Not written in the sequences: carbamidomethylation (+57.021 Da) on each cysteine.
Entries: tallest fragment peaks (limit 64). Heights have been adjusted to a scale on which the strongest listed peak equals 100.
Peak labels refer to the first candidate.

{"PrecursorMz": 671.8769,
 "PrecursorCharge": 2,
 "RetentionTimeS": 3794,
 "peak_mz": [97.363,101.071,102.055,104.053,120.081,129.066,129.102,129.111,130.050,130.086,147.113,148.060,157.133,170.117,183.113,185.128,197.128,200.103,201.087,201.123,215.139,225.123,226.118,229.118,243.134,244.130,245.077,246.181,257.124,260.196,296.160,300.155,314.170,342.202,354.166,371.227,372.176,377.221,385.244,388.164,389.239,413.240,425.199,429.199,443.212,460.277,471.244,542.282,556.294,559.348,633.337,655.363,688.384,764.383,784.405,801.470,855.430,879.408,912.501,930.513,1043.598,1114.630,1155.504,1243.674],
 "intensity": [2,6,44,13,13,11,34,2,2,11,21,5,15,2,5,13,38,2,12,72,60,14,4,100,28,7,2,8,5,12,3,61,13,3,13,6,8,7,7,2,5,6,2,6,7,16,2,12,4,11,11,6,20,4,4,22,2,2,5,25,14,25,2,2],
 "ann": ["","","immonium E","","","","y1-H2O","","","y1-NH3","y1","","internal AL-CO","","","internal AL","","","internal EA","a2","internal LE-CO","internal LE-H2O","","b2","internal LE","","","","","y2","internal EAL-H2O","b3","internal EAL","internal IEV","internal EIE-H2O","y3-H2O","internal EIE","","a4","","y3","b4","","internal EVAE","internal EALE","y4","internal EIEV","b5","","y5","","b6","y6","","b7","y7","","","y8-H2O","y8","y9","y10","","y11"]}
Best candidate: VEALEIEVAELK
Match probability: 0.99
PTMs: none
Formula: C60H103N13O21
Calculated mass: 1341.7391 Da
Matched intensity: 82%
Bonds covered: 11 of 11

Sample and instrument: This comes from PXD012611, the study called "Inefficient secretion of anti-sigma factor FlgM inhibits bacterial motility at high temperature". The sample originates from Escherichia coli. Experimental condition: run type: fraction series; material: cells; pool: peptides of all growth temperatures (37°C and 42°C); extract: high pH reversed-phase peptide fraction. Enzyme: trypsin. Spectrometer: Q Exactive.